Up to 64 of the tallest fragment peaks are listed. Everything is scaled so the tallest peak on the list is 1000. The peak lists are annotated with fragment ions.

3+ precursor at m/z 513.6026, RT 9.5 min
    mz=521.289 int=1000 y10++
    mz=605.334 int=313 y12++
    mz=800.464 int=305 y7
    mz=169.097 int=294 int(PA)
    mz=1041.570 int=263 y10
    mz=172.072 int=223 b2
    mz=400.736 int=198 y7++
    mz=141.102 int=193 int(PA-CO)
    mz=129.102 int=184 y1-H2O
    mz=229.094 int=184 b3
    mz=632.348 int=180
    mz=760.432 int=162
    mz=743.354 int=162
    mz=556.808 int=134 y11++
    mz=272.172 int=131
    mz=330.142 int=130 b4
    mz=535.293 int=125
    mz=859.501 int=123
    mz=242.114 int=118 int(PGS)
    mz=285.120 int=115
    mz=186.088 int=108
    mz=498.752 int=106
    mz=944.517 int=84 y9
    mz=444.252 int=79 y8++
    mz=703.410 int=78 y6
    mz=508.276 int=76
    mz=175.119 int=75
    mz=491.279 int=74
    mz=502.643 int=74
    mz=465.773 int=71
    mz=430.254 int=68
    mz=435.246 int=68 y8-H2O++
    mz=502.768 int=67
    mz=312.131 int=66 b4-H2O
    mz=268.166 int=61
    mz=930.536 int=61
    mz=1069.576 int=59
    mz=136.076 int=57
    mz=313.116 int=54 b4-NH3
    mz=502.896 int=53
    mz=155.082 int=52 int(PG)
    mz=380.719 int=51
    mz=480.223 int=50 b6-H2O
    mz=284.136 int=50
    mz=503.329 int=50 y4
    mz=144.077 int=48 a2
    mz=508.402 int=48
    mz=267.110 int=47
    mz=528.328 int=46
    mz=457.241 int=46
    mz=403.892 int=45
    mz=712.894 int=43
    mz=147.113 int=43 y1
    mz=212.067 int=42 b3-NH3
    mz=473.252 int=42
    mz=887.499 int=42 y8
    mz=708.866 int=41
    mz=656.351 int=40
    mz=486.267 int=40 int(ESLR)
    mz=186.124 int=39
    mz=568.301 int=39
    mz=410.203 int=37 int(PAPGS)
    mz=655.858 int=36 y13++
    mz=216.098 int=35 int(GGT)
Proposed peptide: NGGTPAPGSPAESLRK [firm, 99%]
Modifications: none | Chemical formula: C64H107N21O23 | Calculated mass: 1537.7849 Da | Matched intensity: 63% | Bond coverage: 11 of 15 | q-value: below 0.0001 | Protein: Tudor domain-containing protein 7 (Tdrd7, Q8K1H1) | Residues: 852-867 | Protein's organism: Mus musculus | Order not fixed by the main ion series: N1-G2, A11-E12, S13-R15

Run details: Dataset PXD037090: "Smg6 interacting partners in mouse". The sample material stems from Mus musculus. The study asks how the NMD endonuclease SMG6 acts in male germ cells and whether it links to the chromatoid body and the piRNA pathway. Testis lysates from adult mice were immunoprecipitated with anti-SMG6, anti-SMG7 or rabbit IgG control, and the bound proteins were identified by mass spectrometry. Conditions of this sample: material: chromatoid body from testis; genotype: Smg6 germ-cell conditional knockout (Ngn3-Cre); extract: DDX4 immunoprecipitation (chromatoid body isolation). Protein digestion was performed with trypsin. Mass spectrometer LTQ Orbitrap Elite, fragmentation HCD.